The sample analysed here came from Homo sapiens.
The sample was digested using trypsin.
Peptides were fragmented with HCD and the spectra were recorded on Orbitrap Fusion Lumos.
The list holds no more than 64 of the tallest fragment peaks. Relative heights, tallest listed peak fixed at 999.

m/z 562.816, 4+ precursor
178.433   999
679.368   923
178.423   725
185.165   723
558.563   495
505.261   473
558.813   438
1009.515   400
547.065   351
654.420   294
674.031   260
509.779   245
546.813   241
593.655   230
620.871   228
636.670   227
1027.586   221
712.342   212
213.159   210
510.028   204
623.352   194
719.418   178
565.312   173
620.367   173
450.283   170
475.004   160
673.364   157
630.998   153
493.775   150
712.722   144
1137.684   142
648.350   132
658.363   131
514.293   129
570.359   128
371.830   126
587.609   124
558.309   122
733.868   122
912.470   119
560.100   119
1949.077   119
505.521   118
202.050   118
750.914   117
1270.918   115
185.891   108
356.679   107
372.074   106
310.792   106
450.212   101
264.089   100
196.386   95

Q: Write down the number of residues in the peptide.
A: Residue count: 19.

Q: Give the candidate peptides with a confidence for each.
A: LVKEALKESQLPTVM(ox)DFRK
Posterior probability: 99%

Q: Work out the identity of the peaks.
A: 679.368 -> y17 3+ | 185.165 -> a2 | 558.563 -> prec-NH3 4+ | 505.261 -> y8 2+ | 558.813 -> prec-NH3 4+ iso1 | 1009.515 -> y8 | 547.065 -> prec-CH4SO 4+ iso1 | 654.420 -> b6 | 509.779 -> y17 4+ | 546.813 -> prec-CH4SO 4+ | 593.655 -> y15 3+ | 620.871 -> b11 2+ iso1 | 636.670 -> y16 3+ | 712.342 -> y5 | 213.159 -> b2 | 510.028 -> y17 4+ iso1 | 719.418 -> b13 2+ | 565.312 -> y4 | 620.367 -> b11 2+ | 450.283 -> y3 | 648.350 -> y5-CH4SO | 558.309 -> prec-H2O 4+ | 733.868 -> y12 2+ | 912.470 -> y7 | 356.679 -> y5 2+